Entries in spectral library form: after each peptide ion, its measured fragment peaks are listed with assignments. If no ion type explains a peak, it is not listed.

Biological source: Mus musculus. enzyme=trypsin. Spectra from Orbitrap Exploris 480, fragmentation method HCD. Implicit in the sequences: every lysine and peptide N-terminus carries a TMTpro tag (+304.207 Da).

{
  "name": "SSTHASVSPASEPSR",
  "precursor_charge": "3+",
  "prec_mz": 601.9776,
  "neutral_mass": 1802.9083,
  "peaks": [[110.072, 999, "imm(H)"], [141.102, 35, "PA-CO internal"], [158.093, 36, "y1-NH3"], [159.077, 26, "AS internal"], [169.097, 39, "PA internal"], [175.119, 152, "y1"], [185.092, 56, "SP internal"], [209.103, 44, "HA internal"], [256.130, 33, "SPA internal"], [341.194, 26, "y3-H2O"], [342.178, 188, "y3-NH3"], [350.191, 129, "b4-H2O(2+)"], [359.197, 284, "b4(2+)"], [359.206, 159, "y3"], [385.172, 38, "PASE internal"], [392.246, 39, "b1"], [394.715, 255, "b5(2+)"], [429.226, 314, "b6-H2O(2+)"], [438.232, 234, "b6(2+)"], [478.761, 28, "b7-H2O(2+)"], [479.279, 93, "b2"], [488.247, 36, "y4"], [522.276, 29, "b8-H2O(2+)"], [531.284, 29, "b8(2+)"], [552.332, 101, "a3"], [562.317, 235, "b3-H2O"], [575.279, 71, "y5"], [580.328, 614, "b3"], [646.317, 89, "y6"], [689.394, 26, "a4"], [717.387, 65, "b4"], [725.361, 30, "y7-H2O"], [726.342, 33, "y7-NH3"], [743.370, 475, "y7"], [812.392, 57, "y8-H2O"], [830.402, 451, "y8"], [929.470, 154, "y9"], [998.493, 46, "y10-H2O"], [1016.503, 264, "y10"], [1069.533, 44, "y11-H2O"], [1087.540, 214, "y11"], [1224.600, 24, "y12"]]
}
Reliability: 0.99